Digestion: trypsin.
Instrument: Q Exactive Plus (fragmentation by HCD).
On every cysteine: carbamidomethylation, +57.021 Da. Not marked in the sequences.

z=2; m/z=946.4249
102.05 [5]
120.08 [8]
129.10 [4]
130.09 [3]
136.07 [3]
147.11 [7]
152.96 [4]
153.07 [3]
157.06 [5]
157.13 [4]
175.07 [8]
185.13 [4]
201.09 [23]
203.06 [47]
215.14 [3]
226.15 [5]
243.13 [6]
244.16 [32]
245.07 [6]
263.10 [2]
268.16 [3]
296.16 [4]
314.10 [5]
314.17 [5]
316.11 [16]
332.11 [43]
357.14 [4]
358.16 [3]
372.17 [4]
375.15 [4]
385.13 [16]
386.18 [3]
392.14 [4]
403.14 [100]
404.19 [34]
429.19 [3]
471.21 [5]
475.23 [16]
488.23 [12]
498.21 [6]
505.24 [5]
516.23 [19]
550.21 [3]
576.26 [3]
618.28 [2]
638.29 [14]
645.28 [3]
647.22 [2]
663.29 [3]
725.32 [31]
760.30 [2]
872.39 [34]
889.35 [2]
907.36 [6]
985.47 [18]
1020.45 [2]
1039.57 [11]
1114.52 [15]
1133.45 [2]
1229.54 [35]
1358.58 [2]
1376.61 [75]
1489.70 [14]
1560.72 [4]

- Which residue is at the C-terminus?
  Residue: lysine (K).

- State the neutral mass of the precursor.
  It comes to 1890.835 Da, via (m/z − 1.00728) × 2.

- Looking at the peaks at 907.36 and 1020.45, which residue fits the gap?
  The spacing of 113.09 matches leucine or isoleucine (L/I), whose residue mass is 113.08.

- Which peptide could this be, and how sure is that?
    SDEAIFDELFSYACPK (99%)

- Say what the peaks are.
  102.05: imm E
120.08: imm F
129.10: y1-H2O
130.09: y1-NH3
136.07: imm Y
147.11: y1
157.13: internal-AI-CO
175.07: a2
185.13: internal-AI
201.09: internal-EA
203.06: b2
215.14: internal-EL-CO
226.15: y2-H2O
243.13: internal-EL
244.16: y2
245.07: internal-DE
263.10: internal-FD
296.16: internal-EAI-H2O
314.10: b3-H2O
314.17: internal-EAI
316.11: internal-DEA
332.11: b3
358.16: internal-DEL
375.15: a4
385.13: b4-H2O
386.18: y3-H2O
392.14: internal-FDE
403.14: b4
404.19: y3
429.19: internal-DEAI
475.23: y4
488.23: a5
498.21: b5-H2O
516.23: b5
638.29: y5
645.28: b6-H2O
663.29: b6
725.32: y6
872.39: y7
889.35: b8-H2O
907.36: b8
985.47: y8
1020.45: b9
1114.52: y9
1229.54: y10
1376.61: y11
1489.70: y12
1560.72: y13

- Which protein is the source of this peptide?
  Eukaryotic translation initiation factor 3 subunit L (AXG93_246s1010, A0A176WAH9), residues 427 to 442; number of other genes with the same peptide: 1.

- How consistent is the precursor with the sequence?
  The expected m/z is 946.4246, making the error +0.4 ppm.